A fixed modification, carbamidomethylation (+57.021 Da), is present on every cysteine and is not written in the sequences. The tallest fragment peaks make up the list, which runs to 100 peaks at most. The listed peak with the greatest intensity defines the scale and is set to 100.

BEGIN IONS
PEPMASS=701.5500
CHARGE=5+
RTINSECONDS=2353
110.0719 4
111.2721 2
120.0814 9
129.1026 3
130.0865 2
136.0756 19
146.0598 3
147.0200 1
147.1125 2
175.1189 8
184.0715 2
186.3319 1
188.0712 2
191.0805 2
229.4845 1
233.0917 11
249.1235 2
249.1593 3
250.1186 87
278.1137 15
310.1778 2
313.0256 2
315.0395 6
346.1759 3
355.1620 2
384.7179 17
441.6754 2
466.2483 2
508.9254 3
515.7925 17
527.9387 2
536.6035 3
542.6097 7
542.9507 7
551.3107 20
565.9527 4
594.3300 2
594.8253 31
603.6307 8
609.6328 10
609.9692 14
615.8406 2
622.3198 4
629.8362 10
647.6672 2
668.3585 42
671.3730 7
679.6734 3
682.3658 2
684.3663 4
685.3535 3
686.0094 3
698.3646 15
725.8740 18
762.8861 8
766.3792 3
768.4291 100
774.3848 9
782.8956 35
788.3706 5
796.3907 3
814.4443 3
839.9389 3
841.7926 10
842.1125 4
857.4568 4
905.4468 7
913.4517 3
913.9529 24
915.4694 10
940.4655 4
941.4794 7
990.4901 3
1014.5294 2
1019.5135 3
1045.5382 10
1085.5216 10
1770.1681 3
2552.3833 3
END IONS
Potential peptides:
* GGLDNARRLTGFHETSNINDFSAGVANRSASIR: 90%
Modifications: none
Calculated monoisotopic mass: 3502.7414 Da
Precursor error: -7.9 ppm
Protein: Glutamine synthetase (GLUL, P15104)
Location: 292-324
Species: Homo sapiens
Measured neutral mass: 3502.714 Da
Annotated peaks:
175.1189	y1
515.7925	y10^2
551.3107	y11^2
594.8253	y12^2
668.3585	y13^2
725.8740	y14^2
782.8956	y15^2
990.4901	y19^2
629.8362	b12^2
698.3646	b13^2
762.8861	b14^2
508.9254	b14^3
542.6097	b15^3
913.9529	b17^2
609.6328	b17^3
857.4568	y8-NH3
774.3848	y15-NH3^2
110.0719	Imm-H
120.0814	Imm-F
609.9692	b17^3 isotope

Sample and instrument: The sample material stems from Homo sapiens. Protease for the digest: trypsin. Precursor fragmentation: HCD.